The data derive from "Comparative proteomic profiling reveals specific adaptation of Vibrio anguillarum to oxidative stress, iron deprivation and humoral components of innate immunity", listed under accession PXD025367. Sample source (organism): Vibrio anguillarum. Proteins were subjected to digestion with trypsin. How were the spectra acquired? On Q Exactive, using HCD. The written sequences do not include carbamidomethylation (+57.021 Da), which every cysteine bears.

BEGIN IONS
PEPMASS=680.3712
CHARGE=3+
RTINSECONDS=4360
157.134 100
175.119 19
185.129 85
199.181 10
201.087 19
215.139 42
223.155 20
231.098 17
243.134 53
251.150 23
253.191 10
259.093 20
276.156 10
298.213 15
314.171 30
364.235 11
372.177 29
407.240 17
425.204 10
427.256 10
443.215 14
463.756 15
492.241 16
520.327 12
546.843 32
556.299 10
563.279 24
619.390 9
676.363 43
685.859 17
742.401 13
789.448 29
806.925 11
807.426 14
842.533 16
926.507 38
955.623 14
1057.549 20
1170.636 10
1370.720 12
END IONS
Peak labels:
mz,ion
175.119,y1 +R
492.241,y4 +STE
563.279,y5 +A
676.363,y6 +L
789.448,y7 +I
926.507,y8 +H
463.756,y8^2
1057.549,y9 +M
1170.636,y10 +L
1370.720,y12 +AE
685.859,y12^2
742.401,y13^2 +I
806.925,y14^2 +E
185.129,b2 +AL
298.213,b3 +L
427.256,b4 +E
556.299,b5 +E
157.134,a2
201.087,internal-AE
215.139,internal-LE-28
223.155,internal-HI-28
231.098,internal-TE
243.134,internal-LE
251.150,internal-HI
259.093,internal-EE
314.171,internal-EIA
364.235,internal-HIL
372.177,internal-LEE
443.215,internal-EEIA
807.426,y14^2 M+1
Best candidate: ALLEEIAELMHILASTER
Probability correct: 99%
Formula: C89H151N23O29S
Monoisotopic mass: 2038.0769 Da
Precursor error: +7.3 ppm
Bonds covered: 13 of 17
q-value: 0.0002
Source protein: DNA gyrase subunit A (gyrA, A0ABR9Z2P9)
Order not fixed by the main ion series: A1-L2, A7-E8, S15-E17